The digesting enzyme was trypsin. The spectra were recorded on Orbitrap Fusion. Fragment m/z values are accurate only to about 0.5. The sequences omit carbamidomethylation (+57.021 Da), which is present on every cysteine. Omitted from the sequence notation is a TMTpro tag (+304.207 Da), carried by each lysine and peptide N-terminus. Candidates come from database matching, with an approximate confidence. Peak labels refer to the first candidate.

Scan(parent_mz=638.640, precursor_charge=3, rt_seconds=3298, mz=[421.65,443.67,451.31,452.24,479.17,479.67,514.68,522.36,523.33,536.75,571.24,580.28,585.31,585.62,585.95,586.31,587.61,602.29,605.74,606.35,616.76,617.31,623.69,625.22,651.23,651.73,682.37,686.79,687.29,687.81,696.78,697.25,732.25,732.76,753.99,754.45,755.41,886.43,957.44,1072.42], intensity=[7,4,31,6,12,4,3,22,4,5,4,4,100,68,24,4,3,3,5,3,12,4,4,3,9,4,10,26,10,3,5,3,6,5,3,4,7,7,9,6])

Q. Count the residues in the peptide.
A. It has 11 residues.

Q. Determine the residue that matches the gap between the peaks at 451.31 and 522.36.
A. Subtraction gives 71.05, which matches the residue mass of alanine (A) (71.04).

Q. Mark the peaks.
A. 451.31 y1 +K, 522.36 y2 +A, 682.37 y3 +C, 514.68 y6^2+ +ADC, 580.28 y7^2+ +M, 755.41 b4, 886.43 b5 +M, 443.67 b5^2+, 1072.42 b7 +AD, 536.75 b7^2+, 616.76 b8^2+ +C, 696.78 b9^2+ +C, 732.25 b10^2+ +A, 479.17 y5^2+ or b6^2+, 957.44 y5 or b6, 452.24 y1 isotope, 523.33 y2 isotope

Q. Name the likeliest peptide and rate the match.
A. TYGEMADCCAK - 0.99

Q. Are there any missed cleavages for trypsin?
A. Zero.

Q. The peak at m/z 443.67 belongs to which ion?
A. The ion b5^2+ accounts for m/z 443.67: the first 5 residues (TYGEM), charge 2+.

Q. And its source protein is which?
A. Albumin (ALB, Q28522), residues 99 to 109 (not unique: other genes encoding it, 2).